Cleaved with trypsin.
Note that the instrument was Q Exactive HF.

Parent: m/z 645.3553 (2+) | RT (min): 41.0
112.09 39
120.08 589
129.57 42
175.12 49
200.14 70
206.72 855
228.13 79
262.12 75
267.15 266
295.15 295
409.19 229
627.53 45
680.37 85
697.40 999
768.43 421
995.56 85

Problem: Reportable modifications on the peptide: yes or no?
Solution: No reportable modification.

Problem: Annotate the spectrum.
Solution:
ion	m/z
y1 +R	175.12
y6	697.40
y7 +A	768.43
y9 +NI	995.56
b2 +FF	295.15
b3 +N	409.19
y6-NH3	680.37
a2	267.15
internal NI-CO	200.14
internal NI	228.13
internal FN	262.12
R-NH3 immonium	112.09
F immonium	120.08

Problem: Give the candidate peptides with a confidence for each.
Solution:
1) FFNIAPPITNR (prob. 0.99)

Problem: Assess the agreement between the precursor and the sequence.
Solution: Compared with the calculated m/z (645.3537), the error amounts to +2.5 ppm.